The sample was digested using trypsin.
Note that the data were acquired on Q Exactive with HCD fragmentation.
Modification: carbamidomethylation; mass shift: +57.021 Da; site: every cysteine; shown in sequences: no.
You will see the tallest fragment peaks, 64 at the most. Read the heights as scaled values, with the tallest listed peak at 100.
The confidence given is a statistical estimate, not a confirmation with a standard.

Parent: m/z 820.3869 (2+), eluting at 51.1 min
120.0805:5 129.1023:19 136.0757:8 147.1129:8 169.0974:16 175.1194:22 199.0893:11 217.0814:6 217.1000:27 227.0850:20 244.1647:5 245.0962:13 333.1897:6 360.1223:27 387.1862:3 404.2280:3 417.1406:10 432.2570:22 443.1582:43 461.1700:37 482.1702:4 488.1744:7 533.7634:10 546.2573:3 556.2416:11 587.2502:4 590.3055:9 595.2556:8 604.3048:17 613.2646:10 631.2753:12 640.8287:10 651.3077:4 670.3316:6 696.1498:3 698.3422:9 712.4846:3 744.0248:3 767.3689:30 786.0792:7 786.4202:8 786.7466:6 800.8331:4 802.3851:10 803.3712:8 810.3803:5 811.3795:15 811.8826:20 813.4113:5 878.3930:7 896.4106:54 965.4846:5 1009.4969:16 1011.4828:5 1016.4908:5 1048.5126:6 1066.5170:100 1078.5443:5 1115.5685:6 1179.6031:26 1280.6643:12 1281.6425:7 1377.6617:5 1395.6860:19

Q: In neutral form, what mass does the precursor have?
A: By the relation M = (m/z − 1.00728) × 2, M is 1638.759 Da.

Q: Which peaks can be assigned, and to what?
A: 136.08 is immonium Y | 175.12 is y1 | 217.08 is int DT | 217.10 is a2 | 227.09 is b2-H2O | 245.10 is b2 | 360.12 is b3 | 387.19 is int DTLG | 432.26 is y3 | 443.16 is b4-H2O | 461.17 is b4 | 533.76 is y9++ | 556.24 is b5-H2O | 590.31 is y10++ | 604.30 is y5 | 613.26 is b6-H2O | 631.28 is b6 | 640.83 is y11++ | 698.34 is y12++ | 767.37 is y6 | 811.38 is precursor-H2O++ | 811.88 is precursor-H2O++ M+1 | 878.39 is y7-H2O | 896.41 is y7 | 1009.50 is y8 | 1048.51 is y9-H2O | 1066.52 is y9 | 1179.60 is y10 | 1377.66 is y12-H2O | 1395.69 is y12

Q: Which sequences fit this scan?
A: {"(+26.02)-AM(+15.99)DTLGIEYGDKER": "probable, 90%"}